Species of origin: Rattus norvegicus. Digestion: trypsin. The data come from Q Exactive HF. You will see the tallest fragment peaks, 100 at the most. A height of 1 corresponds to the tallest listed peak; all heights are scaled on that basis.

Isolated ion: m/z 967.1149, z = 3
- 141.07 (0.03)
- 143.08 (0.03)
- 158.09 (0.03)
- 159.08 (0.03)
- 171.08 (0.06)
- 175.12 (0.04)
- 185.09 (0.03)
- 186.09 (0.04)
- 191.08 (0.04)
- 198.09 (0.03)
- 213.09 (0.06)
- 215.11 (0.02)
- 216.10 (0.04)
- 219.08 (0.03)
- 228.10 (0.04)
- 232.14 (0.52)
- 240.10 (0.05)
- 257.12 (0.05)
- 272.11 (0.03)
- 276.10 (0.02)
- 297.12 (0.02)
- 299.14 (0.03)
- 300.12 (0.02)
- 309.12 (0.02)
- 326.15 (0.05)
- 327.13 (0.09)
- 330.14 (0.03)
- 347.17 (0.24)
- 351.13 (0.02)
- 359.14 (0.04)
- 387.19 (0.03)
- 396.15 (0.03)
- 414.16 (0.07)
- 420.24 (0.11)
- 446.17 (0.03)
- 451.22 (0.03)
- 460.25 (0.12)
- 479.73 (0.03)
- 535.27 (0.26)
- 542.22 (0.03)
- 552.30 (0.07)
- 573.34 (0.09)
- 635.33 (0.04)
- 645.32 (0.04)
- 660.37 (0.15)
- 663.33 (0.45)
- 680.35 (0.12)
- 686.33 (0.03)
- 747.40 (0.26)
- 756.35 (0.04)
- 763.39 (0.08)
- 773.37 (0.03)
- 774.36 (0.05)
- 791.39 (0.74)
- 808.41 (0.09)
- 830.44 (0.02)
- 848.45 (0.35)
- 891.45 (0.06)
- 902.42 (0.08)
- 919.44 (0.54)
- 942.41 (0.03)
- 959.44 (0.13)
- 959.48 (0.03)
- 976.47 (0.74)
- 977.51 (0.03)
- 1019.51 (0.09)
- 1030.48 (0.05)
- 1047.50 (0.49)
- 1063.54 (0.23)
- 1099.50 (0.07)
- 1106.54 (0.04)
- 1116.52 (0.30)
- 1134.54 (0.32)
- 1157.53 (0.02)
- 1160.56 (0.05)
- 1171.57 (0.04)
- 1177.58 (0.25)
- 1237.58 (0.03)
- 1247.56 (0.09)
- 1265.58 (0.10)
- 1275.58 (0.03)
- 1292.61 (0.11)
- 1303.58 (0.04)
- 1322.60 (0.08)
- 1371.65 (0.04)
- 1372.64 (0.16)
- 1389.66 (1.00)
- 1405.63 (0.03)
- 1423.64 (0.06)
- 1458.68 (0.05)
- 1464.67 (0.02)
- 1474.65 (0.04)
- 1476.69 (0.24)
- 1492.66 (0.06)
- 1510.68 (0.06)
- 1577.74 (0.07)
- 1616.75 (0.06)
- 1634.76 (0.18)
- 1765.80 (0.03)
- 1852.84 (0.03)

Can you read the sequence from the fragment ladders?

In neutral form, the 3+ precursor at m/z 967.1149 has a mass of 2898.323 Da.

y series from the C-terminal end, starting value H2O + H+ (19.018):
y1 175.12: +156.10 = R
y2 232.14: +57.02 = G
y3 347.17: +115.03 = D
y4 460.25: +113.08 = L/I
y5 573.34: +113.09 = L/I
y6 660.37: +87.03 = S
y7 747.40: +87.03 = S
y8 848.45: +101.05 = T
y10 1063.54: +215.09 = maybe N + T, or Q + S; order not shown
y11 1177.58: +114.04 = N
y12 1292.61: +115.03 = D
y13 1389.66: +97.05 = P
y14 1476.69: +87.03 = S
y15 1577.74: +101.05 = T
y16 1634.76: +57.02 = G
y17 1765.80: +131.04 = M
y18 1852.84: +87.04 = S
Spacing between the final y ion and MH+: 1046.49 = a gap that this step does not resolve

b ions in order from the N-terminus, measured from a proton (1.007):
b1 420.24: +419.23 = D with the terminal +304.21
b2 535.27: +115.03 = D
b3 663.33: +128.06 = Q
b4 791.39: +128.06 = Q
b5 919.44: +128.05 = Q
b6 976.47: +57.03 = G
b7 1047.50: +71.03 = A
b8 1134.54: +87.04 = S
b9 1265.58: +131.04 = M
b10 1322.60: +57.02 = G
b11 1423.64: +101.04 = T
b12 1510.68: +87.04 = S

Sequence with mass gaps: [+304.2071]-DDQQQGASMGTSPDN[gap 215.09]TSSLLDGR. L is written for L/I.

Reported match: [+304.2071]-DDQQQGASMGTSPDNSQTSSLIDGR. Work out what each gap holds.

The gap of 215.09 is SQ, calculated 215.091.
The peptide's calculated mass is 2898.322 Da.

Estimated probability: 99%
Annotated peaks:
141.07: int. AS-H2O
158.09: y1-NH3
159.08: int. AS
175.12: y1
185.09: int. SP
186.09: int. QG
191.08: int. SM-CO
198.09: int. SQ-H2O
213.09: int. PD
215.11: y2-NH3
216.10: int. SQ
219.08: int. SM
232.14: y2
257.12: int. QQ
276.10: int. SMG
300.12: int. SPD
327.13: int. PDN
330.14: y3-NH3
347.17: y3
414.16: int. SPDN
420.24: b1
460.25: y4
535.27: b2
542.22: int. PDNSQ
573.34: y5
635.33: a3
645.32: b3-H2O
660.37: y6
663.33: b3
686.33: y13-H2O++
747.40: y7
763.39: a4
773.37: b4-H2O
774.36: b4-NH3
791.39: b4
830.44: y8-H2O
848.45: y8
891.45: a5
902.42: b5-NH3
919.44: b5
959.44: b6-NH3
959.48: y9-NH3
976.47: b6
1019.51: a7
1030.48: b7-NH3
1047.50: b7
1063.54: y10
1106.54: a8
1116.52: b8-H2O
1134.54: b8
1160.56: y11-NH3
1177.58: y11
1237.58: a9
1247.56: b9-H2O
1265.58: b9
1275.58: y12-NH3
1292.61: y12
1322.60: b10
1371.65: y13-H2O
1372.64: y13-NH3
1389.66: y13
1405.63: b11-H2O
1423.64: b11
1458.68: y14-H2O
1476.69: y14
1492.66: b12-H2O
1510.68: b12
1577.74: y15
1616.75: y16-H2O
1634.76: y16
1765.80: y17
1852.84: y18